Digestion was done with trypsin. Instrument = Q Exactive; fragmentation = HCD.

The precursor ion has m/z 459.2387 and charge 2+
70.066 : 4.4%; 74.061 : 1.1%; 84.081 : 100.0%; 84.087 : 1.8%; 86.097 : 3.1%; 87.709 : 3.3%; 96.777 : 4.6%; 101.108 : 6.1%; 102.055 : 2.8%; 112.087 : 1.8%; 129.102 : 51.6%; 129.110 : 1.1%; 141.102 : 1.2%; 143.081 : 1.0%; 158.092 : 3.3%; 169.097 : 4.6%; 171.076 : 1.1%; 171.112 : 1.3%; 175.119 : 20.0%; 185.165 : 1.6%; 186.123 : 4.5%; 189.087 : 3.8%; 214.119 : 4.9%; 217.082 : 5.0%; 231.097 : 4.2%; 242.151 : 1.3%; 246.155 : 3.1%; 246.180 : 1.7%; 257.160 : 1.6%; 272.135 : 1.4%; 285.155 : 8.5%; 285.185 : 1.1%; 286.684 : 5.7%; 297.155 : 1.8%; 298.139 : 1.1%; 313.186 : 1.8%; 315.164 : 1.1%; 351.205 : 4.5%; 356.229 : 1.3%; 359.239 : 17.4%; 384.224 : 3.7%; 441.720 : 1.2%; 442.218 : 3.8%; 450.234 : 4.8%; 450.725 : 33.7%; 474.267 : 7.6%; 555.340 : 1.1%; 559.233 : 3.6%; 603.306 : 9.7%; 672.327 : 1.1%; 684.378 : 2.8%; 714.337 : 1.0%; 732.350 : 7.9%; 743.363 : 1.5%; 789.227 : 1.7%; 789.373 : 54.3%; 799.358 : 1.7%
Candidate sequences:
1) KGEEDLAR - 0.99
PTMs: none | Formula: C37H64N12O15 | Precursor error: +1.6 ppm | Matched intensity: 69% | Bonds covered: 7 of 7 | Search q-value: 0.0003 | Measured neutral mass: 916.463 Da
Matched peaks:
70.066 : 4.4% = unknown; 74.061 : 1.1% = unknown; 84.081 : 100.0% = imm(K-NH3); 84.087 : 1.8% = unknown; 86.097 : 3.1% = imm(L/I); 87.709 : 3.3% = unknown; 96.777 : 4.6% = unknown; 101.108 : 6.1% = a1; 102.055 : 2.8% = imm(E); 112.087 : 1.8% = imm(R-NH3); 129.102 : 51.6% = unknown; 129.110 : 1.1% = imm(R); 141.102 : 1.2% = unknown; 143.081 : 1.0% = unknown; 158.092 : 3.3% = y1-NH3; 169.097 : 4.6% = b2-NH3; 171.076 : 1.1% = unknown; 171.112 : 1.3% = unknown; 175.119 : 20.0% = y1; 185.165 : 1.6% = unknown; 186.123 : 4.5% = b2; 189.087 : 3.8% = unknown; 214.119 : 4.9% = unknown; 217.082 : 5.0% = unknown; 231.097 : 4.2% = unknown; 242.151 : 1.3% = unknown; 246.155 : 3.1% = y2; 246.180 : 1.7% = unknown; 257.160 : 1.6% = unknown; 272.135 : 1.4% = unknown; 285.155 : 8.5% = unknown; 285.185 : 1.1% = unknown; 286.684 : 5.7% = unknown; 297.155 : 1.8% = b3-H2O; 298.139 : 1.1% = b3-NH3; 313.186 : 1.8% = unknown; 315.164 : 1.1% = b3; 351.205 : 4.5% = unknown; 356.229 : 1.3% = unknown; 359.239 : 17.4% = y3; 384.224 : 3.7% = unknown; 441.720 : 1.2% = unknown; 442.218 : 3.8% = unknown; 450.234 : 4.8% = precursor-H2O²⁺; 450.725 : 33.7% = precursor-NH3²⁺; 474.267 : 7.6% = y4; 555.340 : 1.1% = unknown; 559.233 : 3.6% = b5; 603.306 : 9.7% = y5; 672.327 : 1.1% = b6; 684.378 : 2.8% = unknown; 714.337 : 1.0% = y6-H2O; 732.350 : 7.9% = y6; 743.363 : 1.5% = b7; 789.227 : 1.7% = unknown; 789.373 : 54.3% = y7; 799.358 : 1.7% = unknown